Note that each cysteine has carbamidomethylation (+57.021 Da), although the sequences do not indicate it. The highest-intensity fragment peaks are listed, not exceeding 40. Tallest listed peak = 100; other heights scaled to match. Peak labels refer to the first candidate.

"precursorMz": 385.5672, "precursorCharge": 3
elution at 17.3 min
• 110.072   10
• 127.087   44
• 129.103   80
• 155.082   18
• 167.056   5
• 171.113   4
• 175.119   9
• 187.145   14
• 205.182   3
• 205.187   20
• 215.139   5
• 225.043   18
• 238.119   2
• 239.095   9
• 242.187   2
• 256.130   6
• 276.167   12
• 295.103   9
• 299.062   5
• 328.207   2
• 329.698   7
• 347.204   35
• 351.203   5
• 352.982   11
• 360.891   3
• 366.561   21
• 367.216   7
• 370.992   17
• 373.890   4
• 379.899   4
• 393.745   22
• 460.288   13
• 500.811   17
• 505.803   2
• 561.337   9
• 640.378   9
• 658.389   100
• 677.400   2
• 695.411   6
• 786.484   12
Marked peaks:
| m/z | ion |
|---|---|
| 175.119 | y1 +R |
| 276.167 | y2 +T |
| 347.204 | y3 +A |
| 460.288 | y4 +L |
| 561.337 | y5 +T |
| 658.389 | y6 +P |
| 329.698 | y6++ |
| 786.484 | y7 +K |
| 393.745 | y7++ |
| 500.811 | y9++ +TL |
| 366.561 | y10+++ +P |
| 155.082 | b2 +GP |
| 256.130 | b3 +T |
| 695.411 | b7 |
| 640.378 | y6-H2O |
| 238.119 | b3-H2O |
| 351.203 | b4-H2O |
| 677.400 | b7-H2O |
| 127.087 | a2 |
| 187.145 | internal TL-CO |
| 215.139 | internal TL |
| 242.187 | internal LK |
Interpretation: GPTLKPTLATR (prob. 90%)
Mods: none
Precursor error: -1.8 ppm
Intensity explained: 63%
From protein: Methyl-CpG-binding domain protein 1 (MBD1, Q9UIS9)
Organism: Homo sapiens
Neutral mass: 1153.680 Da
Residues the ladder does not order: none

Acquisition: The biological source of the sample is Homo sapiens. The method of fragmentation was HCD.